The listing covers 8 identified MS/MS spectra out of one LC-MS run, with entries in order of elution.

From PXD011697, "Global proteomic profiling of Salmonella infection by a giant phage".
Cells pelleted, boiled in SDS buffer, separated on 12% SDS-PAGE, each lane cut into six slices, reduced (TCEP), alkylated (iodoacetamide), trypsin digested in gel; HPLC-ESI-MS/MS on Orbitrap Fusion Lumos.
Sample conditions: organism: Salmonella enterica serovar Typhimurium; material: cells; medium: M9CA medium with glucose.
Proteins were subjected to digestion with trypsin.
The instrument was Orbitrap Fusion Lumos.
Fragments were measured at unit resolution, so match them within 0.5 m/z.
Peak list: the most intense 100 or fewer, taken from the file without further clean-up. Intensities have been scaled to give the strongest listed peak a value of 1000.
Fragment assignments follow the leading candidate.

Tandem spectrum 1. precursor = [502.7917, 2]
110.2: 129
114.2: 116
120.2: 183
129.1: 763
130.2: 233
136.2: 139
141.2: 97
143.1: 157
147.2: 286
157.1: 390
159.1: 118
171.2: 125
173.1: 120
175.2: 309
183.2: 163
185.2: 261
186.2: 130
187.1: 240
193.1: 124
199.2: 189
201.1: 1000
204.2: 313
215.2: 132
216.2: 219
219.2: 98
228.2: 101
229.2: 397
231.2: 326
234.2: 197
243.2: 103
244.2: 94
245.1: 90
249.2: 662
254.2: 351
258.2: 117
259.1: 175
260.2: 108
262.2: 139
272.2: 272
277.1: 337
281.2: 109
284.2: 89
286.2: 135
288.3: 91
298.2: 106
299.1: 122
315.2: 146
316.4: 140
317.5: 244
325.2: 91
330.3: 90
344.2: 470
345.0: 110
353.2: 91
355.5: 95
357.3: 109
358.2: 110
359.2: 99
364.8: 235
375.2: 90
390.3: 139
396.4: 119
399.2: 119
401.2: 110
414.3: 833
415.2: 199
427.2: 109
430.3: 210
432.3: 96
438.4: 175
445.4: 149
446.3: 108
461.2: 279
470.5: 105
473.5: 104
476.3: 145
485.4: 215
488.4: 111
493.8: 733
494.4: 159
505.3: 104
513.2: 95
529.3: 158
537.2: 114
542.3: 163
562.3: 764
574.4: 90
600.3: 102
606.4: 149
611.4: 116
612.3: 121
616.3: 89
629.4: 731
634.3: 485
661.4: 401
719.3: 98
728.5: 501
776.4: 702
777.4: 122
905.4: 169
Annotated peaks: 414.3 y4+, 129.1 y1-H2O+, 493.8 precursor-H2O++, 629.4 y6+, 249.2 a2+, 728.5 y7+, 277.1 b2+, 204.2 y2+, 147.2 y1+, 187.1 y2-NH3+, 415.2 y4+ isotope, 120.2 immonium F, 259.1 b2-H2O+, 542.3 y5+, 611.4 y6-H2O+, 358.2 b3-H2O+
Proposed peptides:
1. EFVSKPIGK - very strong
Matched intensity: 29%; Order taken from the database: E1-F2, P6-I7

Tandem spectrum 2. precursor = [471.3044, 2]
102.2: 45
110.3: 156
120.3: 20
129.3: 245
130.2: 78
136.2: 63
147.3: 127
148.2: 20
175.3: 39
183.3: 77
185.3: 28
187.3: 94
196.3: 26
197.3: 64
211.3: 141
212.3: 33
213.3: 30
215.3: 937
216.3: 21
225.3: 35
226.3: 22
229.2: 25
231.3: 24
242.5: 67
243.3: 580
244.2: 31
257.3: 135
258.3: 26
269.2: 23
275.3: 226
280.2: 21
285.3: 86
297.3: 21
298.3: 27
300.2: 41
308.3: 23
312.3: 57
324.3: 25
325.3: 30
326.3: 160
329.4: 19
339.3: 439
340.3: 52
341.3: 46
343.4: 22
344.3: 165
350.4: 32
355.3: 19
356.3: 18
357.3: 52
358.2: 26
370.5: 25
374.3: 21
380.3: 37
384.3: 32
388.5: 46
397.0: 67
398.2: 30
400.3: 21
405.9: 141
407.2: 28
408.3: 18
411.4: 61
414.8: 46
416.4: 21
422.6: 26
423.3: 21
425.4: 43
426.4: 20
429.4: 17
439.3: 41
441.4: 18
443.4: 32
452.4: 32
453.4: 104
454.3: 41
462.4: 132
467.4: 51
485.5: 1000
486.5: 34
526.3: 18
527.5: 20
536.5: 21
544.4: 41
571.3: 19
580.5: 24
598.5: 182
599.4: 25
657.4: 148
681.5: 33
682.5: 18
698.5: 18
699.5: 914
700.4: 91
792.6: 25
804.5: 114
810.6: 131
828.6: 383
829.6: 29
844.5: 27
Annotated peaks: 485.5 y4+, 215.3 a2+, 699.5 y6+, 243.3 b2+, 828.6 y7+, 129.3 y1-H2O+, 275.3 y2+, 598.5 y5+, 344.3 b3+, 326.3 b3-H2O+, 405.9 y7-H2O++, 257.3 y2-H2O+, 462.4 precursor-H2O++, 810.6 y7-H2O+, 147.3 y1+, 700.4 y6+ isotope, 388.5 y3+, 439.3 b4-H2O+, 225.3 b2-H2O+, 486.5 y4+ isotope, 829.6 y7+ isotope, 599.4 y5+ isotope, 536.5 b5-H2O+
Proposed peptides:
1. LETLPLKK - very strong
Matched intensity: 62%; Order taken from the database: none

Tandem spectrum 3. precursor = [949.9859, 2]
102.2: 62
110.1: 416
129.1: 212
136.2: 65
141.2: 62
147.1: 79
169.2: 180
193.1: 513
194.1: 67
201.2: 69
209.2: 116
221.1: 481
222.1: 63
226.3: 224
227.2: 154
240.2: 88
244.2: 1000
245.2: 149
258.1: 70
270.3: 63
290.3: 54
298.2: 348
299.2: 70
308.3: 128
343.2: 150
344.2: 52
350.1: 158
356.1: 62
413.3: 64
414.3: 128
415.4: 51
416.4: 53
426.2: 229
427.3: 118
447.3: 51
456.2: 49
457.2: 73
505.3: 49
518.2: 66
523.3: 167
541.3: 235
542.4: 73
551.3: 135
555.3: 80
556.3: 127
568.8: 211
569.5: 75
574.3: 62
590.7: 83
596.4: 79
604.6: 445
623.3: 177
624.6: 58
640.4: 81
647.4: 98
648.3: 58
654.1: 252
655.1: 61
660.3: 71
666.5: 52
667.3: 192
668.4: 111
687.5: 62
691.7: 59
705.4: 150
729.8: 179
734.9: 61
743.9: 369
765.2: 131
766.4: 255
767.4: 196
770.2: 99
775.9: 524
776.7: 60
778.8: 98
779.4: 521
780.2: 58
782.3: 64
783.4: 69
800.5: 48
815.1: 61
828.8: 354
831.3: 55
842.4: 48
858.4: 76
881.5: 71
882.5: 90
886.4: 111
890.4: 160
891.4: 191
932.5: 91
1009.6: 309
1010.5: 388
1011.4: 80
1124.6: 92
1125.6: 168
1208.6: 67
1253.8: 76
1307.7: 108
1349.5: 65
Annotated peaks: 244.2 y2+, 775.9 y14++, 193.1 a2+, 221.1 b2+, 110.1 immonium H, 828.8 b15++, 1009.6 y9+, 226.3 y2-H2O+, 129.1 y1-H2O+, 890.4 b8+, 350.1 b3+, 343.2 y3+, 551.3 y5+, 414.3 y4+, 647.4 b6+, 1124.6 y10+, 147.1 y1+, 518.2 b5+, 136.2 immonium Y, 447.3 b4+, 505.3 y9++
Proposed peptides:
1. GYEPAEKDPITFHAVPK - very strong
Matched intensity: 36%; Order taken from the database: G1-Y2, P9-F12

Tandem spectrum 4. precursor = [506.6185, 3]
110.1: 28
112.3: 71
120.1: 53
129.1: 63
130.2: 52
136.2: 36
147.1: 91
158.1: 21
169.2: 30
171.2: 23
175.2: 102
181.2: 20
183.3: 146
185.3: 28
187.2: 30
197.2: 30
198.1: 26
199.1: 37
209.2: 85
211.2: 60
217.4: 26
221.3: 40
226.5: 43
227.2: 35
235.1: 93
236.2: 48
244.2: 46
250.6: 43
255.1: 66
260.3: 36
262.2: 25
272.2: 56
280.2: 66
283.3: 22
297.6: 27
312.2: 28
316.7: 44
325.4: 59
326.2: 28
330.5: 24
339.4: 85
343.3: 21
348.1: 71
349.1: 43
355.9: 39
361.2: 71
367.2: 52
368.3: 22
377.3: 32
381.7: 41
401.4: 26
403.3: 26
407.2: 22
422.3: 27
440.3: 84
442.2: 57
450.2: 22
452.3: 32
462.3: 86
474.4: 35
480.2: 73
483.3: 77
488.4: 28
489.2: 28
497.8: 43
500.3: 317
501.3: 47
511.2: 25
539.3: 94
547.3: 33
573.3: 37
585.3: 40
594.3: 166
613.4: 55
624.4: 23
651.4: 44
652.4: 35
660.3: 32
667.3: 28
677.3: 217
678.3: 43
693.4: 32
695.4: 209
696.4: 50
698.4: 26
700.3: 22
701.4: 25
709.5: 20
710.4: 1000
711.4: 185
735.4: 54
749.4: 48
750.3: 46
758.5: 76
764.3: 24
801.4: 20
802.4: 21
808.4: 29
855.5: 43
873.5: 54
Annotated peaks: 710.4 y6+, 500.3 y4+, 677.3 b7-H2O+, 695.4 b7+, 711.4 y6+ isotope, 594.3 b6+, 175.2 y1+, 462.3 b5-H2O+, 339.4 b7-H2O++, 209.2 b2+, 480.2 b5+, 280.2 b3+, 613.4 y5+, 367.2 b4+, 696.4 b7+ isotope, 501.3 y4+ isotope, 808.4 b8+, 110.1 immonium H, 403.3 y3+, 181.2 a2+
Proposed peptides:
1. AHASINTLPLPVER - very strong
Matched intensity: 46%; Order taken from the database: A1-H2, V12-E13

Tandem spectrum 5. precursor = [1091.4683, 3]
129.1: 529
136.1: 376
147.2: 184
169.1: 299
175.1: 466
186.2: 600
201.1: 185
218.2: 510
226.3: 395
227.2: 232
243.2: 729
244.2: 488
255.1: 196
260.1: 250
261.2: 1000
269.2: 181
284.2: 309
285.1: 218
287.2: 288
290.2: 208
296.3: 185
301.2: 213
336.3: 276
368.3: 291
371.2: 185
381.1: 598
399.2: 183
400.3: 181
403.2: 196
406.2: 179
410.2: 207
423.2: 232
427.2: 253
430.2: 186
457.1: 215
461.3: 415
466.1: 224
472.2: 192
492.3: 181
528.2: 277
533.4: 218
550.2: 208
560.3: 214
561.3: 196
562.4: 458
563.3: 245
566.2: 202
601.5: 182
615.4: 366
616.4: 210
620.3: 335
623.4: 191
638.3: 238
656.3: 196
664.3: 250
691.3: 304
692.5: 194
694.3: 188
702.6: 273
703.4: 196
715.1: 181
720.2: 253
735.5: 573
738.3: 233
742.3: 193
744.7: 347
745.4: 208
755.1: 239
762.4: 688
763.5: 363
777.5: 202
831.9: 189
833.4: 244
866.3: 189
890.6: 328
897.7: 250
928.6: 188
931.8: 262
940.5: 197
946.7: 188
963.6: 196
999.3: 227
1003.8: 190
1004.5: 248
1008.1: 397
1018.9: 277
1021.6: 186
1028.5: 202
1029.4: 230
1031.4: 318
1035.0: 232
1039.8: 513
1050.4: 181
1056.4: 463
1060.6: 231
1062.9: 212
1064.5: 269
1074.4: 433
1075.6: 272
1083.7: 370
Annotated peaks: 261.2 y2+, 243.2 b3+, 762.4 y7+, 186.2 b2+, 129.1 y1-H2O+, 1039.8 y18++, 562.4 y5+, 461.3 y4+, 136.1 immonium Y, 763.5 y7+ isotope, 620.3 b6-NH3+, 890.6 y8+, 691.3 y6+, 1064.5 b12-NH3+, 931.8 y16++, 738.3 b7+, 745.4 y7-NH3+, 566.2 b5+, 963.6 b19++, 403.2 b4+, 1003.8 y9+, 866.3 b9+, 147.2 y1+
Proposed peptides:
1. GQGC(cam)YATGAGTGIGC(cam)YM(ox)M(ox)GNDDLKAETSINK - very strong
Matched intensity: 31%; Order taken from the database: G1-Q2, A6-T7, G8-A9, G10-I13, G14-C15, Y16-G19, N20-D22, S28-I29

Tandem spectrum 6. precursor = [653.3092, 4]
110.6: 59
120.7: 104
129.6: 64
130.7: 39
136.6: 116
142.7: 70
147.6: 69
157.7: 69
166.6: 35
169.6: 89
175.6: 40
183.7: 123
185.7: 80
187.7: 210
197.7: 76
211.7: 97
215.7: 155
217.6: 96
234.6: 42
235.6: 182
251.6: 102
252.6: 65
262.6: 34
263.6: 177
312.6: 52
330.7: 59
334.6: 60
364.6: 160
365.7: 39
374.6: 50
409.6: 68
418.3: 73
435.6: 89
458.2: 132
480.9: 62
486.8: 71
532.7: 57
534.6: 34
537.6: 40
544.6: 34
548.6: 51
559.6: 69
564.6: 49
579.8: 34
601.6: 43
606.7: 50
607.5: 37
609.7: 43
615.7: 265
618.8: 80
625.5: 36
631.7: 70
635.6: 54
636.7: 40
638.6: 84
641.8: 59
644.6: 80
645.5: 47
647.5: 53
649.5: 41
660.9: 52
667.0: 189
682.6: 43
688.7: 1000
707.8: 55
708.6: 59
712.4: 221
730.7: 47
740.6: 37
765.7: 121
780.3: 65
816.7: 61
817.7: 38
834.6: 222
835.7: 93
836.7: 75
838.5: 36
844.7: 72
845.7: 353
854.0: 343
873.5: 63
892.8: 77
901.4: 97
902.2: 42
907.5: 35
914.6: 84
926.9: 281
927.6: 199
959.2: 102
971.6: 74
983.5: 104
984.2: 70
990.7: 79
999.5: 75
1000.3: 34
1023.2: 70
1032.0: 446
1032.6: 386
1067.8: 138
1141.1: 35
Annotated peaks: 688.7 y17+++, 1032.0 y17++, 845.7 y14++, 926.9 y15++, 834.6 y7+, 712.4 y18+++, 1067.8 y18++, 765.7 y13++, 983.5 y16++, 835.7 y7+ isotope, 971.6 y8+, 707.8 y12++, 1141.1 y19++
Proposed peptides:
1. ITDFAPLYC(cam)DEEGKHPVTQFDK - very strong
Matched intensity: 31%; Order taken from the database: I1-D3, E11-K14, P16-K22

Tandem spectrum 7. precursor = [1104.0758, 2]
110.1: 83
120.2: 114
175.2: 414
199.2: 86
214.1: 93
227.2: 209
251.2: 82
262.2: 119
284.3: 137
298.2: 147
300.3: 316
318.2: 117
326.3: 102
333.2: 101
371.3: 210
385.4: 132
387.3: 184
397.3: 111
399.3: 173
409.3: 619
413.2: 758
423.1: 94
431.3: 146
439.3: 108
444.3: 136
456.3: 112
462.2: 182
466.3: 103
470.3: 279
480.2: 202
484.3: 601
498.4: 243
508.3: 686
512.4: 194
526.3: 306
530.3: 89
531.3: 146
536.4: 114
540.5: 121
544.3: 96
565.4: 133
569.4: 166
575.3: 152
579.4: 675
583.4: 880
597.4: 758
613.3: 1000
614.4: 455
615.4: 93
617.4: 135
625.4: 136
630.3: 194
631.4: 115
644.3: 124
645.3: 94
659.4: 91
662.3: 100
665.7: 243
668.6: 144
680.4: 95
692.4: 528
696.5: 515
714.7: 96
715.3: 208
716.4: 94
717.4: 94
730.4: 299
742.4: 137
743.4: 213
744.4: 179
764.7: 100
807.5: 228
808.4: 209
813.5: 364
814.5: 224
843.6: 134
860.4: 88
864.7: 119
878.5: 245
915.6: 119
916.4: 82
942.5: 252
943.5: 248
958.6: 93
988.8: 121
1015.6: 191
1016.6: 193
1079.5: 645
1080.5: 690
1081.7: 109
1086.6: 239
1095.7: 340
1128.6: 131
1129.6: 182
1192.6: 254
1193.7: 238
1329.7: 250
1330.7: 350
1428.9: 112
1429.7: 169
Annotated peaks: 613.3 y5+, 508.3 b10++, 1079.5 y9+, 614.4 y5+ isotope, 175.2 y1+, 813.5 y7+, 1192.6 y10+, 942.5 y8+, 1329.7 y11+, 878.5 b9+, 1193.7 y10+ isotope, 814.5 y7+ isotope, 480.2 b5+, 1015.6 b10+, 387.3 y3+, 462.2 b5-H2O+, 575.3 b6-H2O+, 742.4 y6+, 1128.6 b11+, 988.8 y17++, 864.7 y15++, 120.2 immonium F, 1428.9 y12+, 662.3 b7-H2O+, 680.4 b7+, 214.1 b3-H2O+, 860.4 b9-H2O+, 110.1 immonium H
Proposed peptides:
1. GSSFTLSVVHLHEAEPEVIR - very strong
Matched intensity: 31%; Order taken from the database: G1-S3, F4-T5, L6-S7, P16-E17, V18-I19

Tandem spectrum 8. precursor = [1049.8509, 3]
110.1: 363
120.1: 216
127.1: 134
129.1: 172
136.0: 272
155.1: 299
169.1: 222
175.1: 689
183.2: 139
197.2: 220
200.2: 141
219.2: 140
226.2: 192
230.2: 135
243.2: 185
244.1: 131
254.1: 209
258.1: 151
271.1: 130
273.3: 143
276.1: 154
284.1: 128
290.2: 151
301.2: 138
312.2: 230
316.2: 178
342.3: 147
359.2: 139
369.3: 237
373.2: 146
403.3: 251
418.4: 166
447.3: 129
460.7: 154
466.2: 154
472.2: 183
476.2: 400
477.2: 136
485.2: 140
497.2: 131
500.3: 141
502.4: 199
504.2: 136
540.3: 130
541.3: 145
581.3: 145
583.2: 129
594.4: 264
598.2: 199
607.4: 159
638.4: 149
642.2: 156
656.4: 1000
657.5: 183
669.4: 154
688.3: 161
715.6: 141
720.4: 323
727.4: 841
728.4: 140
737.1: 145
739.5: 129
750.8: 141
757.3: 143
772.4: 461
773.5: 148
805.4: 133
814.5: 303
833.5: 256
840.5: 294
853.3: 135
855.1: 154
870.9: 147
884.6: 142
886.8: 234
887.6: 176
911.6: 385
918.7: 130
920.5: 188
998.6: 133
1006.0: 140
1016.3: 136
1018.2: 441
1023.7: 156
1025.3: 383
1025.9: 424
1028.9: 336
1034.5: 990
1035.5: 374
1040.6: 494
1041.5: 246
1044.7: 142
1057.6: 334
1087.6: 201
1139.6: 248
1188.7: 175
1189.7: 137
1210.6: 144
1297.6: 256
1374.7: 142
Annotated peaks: 1034.5 b9+, 175.1 y1+, 772.4 y7+, 476.2 b4+, 1035.5 b9+ isotope, 110.1 immonium H, 1057.6 y19++, 720.4 b6+, 814.5 b14++, 833.5 b7+, 120.1 immonium F, 1087.6 y10+, 502.4 y4+, 920.5 b8+, 887.6 y8+, 1188.7 y11+, 607.4 b5+, 773.5 y7+ isotope, 1210.6 b11-H2O+, 1189.7 y11+ isotope, 477.2 b4+ isotope, 805.4 a7+ or b14-H2O++
Proposed peptides:
1. GRFDMIISNPPFHDGM(ox)QTSLDAAQTLIR - very strong
Matched intensity: 29%; Order taken from the database: G1-D4, P10-D14, G15-Q17, S19-L20, A22-Q24, T25-I27